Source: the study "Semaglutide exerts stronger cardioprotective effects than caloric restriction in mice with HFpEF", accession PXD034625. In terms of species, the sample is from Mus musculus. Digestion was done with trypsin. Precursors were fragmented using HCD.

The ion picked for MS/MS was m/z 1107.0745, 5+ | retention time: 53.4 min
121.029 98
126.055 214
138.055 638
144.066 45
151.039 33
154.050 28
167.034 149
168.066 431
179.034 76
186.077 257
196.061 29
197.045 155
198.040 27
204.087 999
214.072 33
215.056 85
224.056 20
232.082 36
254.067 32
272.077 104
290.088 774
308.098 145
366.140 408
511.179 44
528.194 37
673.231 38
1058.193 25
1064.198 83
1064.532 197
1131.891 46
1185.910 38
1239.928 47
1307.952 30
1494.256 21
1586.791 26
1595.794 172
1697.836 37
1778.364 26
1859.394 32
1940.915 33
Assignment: no peptide assigned
Neutral mass: 5530.336 Da